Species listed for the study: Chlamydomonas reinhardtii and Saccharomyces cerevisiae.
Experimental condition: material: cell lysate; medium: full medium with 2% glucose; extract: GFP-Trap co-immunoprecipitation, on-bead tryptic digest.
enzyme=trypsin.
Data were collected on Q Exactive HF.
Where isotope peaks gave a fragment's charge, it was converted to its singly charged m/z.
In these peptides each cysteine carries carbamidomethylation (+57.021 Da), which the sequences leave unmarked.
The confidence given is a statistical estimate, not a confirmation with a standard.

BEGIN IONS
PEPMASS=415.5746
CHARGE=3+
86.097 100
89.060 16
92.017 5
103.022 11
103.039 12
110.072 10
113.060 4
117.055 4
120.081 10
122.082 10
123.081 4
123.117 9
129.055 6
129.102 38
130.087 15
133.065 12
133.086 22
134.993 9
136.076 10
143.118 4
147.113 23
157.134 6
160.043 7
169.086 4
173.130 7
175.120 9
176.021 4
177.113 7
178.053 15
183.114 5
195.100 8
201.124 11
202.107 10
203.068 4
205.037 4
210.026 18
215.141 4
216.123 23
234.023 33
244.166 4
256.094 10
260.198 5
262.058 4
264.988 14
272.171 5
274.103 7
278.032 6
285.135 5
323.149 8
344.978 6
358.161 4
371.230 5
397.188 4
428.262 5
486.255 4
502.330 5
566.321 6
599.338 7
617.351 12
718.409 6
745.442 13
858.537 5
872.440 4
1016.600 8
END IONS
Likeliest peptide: IDSAIKDELIK, confident, 99%
Modified residues: none | Formula: C55H97N13O19 | Intensity explained: 41% | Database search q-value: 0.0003 | From protein: Nucleoporin NUP170 (NUP170, P38181) | Location: 1285-1295 | Taxon: Saccharomyces cerevisiae | Order not shown by the fragments: S3-A4
Labelled peaks: 86.10 = L/I immonium, 129.10 = y1-H2O, 147.11 = y1, 130.09 = y1-NH3, 745.44 = y6, 617.35 = y5, 201.12 = a2, 256.09 = DSA-H2O internal, 1016.60 = y9, 274.10 = DSA internal, 599.34 = y5-H2O, 566.32 = y10^2, 502.33 = y4, 858.54 = y7, 260.20 = y2, 486.26 = IKDE internal, 358.16 = DEL internal, 872.44 = b8